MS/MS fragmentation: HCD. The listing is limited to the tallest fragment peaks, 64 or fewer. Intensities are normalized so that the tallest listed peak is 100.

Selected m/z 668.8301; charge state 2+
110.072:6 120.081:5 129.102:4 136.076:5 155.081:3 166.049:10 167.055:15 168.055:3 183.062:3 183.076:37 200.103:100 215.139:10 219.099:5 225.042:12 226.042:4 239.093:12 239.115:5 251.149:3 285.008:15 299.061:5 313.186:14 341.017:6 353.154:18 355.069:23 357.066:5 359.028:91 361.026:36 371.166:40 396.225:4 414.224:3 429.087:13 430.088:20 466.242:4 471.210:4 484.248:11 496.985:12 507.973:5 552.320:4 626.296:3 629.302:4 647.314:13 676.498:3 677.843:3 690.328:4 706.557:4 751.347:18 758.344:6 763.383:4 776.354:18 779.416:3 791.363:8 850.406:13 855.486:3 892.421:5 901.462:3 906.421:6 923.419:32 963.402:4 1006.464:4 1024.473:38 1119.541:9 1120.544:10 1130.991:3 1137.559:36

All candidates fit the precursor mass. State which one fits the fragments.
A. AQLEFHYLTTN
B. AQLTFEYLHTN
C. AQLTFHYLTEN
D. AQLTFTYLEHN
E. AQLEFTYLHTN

B

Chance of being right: 0.99
Identified fragments:
110.072	immonium H
120.081	immonium F
136.076	immonium Y
183.076	b2-NH3+
200.103	b2+
215.139	internal LT
239.115	internal HT
251.149	internal LH
313.186	b3+
353.154	y3-H2O+
371.166	y3+
396.225	b4-H2O+
466.242	y4-H2O+
484.248	y4+
629.302	y5-H2O+
647.314	y5+
758.344	y6-H2O+
776.354	y6+
923.419	y7+
1006.464	y8-H2O+
1024.473	y8+
1119.541	y9-H2O+
1120.544	y9-H2O+ M+1
1137.559	y9+